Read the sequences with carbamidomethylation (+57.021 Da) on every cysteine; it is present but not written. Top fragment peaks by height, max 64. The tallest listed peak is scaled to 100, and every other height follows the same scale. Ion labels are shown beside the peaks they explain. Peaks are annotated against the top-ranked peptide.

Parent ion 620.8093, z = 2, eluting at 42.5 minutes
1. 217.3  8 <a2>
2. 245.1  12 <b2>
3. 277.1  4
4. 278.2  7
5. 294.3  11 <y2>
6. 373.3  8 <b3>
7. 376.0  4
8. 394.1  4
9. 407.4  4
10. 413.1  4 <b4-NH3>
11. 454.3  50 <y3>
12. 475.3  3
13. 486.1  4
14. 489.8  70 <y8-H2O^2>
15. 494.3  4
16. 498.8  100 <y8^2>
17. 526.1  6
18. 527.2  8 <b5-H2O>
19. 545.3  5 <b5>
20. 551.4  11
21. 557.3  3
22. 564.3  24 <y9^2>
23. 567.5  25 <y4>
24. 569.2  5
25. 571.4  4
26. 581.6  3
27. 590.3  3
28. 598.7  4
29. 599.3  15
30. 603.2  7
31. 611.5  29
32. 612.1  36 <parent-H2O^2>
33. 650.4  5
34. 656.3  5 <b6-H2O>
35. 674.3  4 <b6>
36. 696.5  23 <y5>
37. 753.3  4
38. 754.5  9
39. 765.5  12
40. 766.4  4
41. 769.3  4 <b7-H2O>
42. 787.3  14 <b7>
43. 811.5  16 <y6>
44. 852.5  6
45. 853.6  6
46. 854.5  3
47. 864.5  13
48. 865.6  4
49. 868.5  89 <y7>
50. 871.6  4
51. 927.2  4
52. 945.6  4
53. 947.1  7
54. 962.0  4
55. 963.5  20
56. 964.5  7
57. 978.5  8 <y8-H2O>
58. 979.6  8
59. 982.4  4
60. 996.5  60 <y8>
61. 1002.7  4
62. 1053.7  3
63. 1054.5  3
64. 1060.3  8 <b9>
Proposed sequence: LMQGDEICLR[Label:13C(6)] 99%
Formula: C44[13C]6H87N15O17S2
Theoretical neutral mass: 1239.6047 Da
Precursor mass error: -0.5 ppm
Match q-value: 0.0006
Protein match: Regulator of nonsense transcripts 1 (Upf1, Q9EPU0)
Location: 362-371
Taxon: Mus musculus
Precursor neutral mass: 1239.604 Da

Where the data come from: The sample analysed here came from Mus musculus. Recorded for this sample: strain: TtT/GF; material: cultured cells; silac mix: vehicle (light) and SB431542 TGFβ receptor I inhibitor (heavy); fraction: fraction 3. Protease used: trypsin. MS instrument: LTQ Orbitrap. Fragment m/z values are accurate only to about 0.5.